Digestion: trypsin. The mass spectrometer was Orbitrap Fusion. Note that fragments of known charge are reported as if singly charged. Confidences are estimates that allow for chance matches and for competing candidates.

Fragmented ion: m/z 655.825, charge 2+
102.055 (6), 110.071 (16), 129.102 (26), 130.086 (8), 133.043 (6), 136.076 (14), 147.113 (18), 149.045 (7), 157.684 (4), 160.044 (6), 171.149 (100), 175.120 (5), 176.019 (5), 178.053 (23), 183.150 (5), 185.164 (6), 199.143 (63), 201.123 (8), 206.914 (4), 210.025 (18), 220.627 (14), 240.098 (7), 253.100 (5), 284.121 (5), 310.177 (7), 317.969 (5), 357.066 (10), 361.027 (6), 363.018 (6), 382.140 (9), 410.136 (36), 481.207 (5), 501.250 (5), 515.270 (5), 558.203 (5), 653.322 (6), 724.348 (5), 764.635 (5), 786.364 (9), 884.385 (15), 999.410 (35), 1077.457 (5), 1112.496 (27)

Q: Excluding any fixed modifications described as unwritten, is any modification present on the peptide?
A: Yep: carbamidomethylation on C5.

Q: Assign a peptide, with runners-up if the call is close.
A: VVLDC[+57.0215]ANGATYK - high, 99%

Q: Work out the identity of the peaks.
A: 129.102 = y1-H2O, 130.086 = y1-NH3, 133.043 = imm C(cam), 136.076 = imm Y, 147.113 = y1, 171.149 = a2, 199.143 = b2, 310.177 = y2, 653.322 = y6, 724.348 = y7, 884.385 = y8, 999.410 = y9, 1112.496 = y10

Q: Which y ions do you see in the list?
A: y1, y2, y6, y7, y8, y9 and y10.

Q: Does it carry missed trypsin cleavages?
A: There are none.

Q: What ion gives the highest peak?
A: Peak m/z 171.149 -> a2: the first 2 residues (VV), charge 1+, minus CO.